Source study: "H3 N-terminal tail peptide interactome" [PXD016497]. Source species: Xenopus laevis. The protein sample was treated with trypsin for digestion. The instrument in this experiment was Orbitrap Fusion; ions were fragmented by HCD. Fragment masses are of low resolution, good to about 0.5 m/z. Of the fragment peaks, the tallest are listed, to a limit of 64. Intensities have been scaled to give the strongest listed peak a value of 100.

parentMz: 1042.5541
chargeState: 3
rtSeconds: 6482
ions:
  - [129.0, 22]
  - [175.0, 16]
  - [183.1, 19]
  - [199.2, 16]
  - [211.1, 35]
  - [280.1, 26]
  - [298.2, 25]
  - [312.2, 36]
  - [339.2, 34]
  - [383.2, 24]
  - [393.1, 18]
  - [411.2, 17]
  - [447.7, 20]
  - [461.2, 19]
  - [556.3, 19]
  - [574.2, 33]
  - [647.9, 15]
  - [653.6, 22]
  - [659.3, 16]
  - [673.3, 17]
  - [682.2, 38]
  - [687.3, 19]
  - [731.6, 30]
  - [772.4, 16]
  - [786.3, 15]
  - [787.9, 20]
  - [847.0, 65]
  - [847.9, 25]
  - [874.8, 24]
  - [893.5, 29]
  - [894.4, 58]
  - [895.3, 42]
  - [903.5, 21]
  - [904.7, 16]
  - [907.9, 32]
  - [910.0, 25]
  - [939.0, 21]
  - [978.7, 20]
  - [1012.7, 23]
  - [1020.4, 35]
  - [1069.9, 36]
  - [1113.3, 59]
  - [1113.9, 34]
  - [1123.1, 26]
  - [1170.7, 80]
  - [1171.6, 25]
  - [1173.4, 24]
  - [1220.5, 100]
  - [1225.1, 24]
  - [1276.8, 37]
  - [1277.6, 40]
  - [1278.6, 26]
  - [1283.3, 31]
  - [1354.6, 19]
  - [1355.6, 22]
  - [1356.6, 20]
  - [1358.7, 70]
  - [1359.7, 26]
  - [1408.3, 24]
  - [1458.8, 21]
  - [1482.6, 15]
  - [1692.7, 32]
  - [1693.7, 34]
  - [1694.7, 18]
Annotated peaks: 175.0 (y1 +R) | 682.2 (y6) | 894.4 (y8 +PD) | 447.7 (y8++) | 1283.3 (y11 +ELF) | 1354.6 (y12 +A) | 1482.6 (y13 +Q) | 1692.7 (y15 +PL) | 847.0 (y15++) | 903.5 (y16++ +L) | 1012.7 (y18++ +AF) | 1069.9 (y20++ +GG) | 1113.3 (y21++ +S) | 1170.7 (y22++ +D) | 1220.5 (y23++ +V) | 1276.8 (y24++ +L) | 1358.7 (y25++ +Y) | 939.0 (y26+++ +V) | 211.1 (b2 +LP) | 312.2 (b3 +T) | 411.2 (b4 +V) | 574.2 (b5 +Y) | 687.3 (b6 +L) | 786.3 (b7 +V) | 1173.4 (b12) | 393.1 (b4-H2O) | 556.3 (b5-H2O) | 1277.6 (b24-H2O++) | 183.1 (a2) | 383.2 (a4) | 659.3 (a6) | 895.3 (y8 isotope) | 1693.7 (y15 isotope)
Match: LPTVYLVDSGGAFLPLQAELFPDKQHGGR
Reliability: confident
Alternative assignments: none close
Formula: C144H221N37O41
Explained intensity: 61%
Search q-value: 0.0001
Order not fixed by the main ion series: L1-P2, P15-L16, E19-F21, P22-D23, K24-G28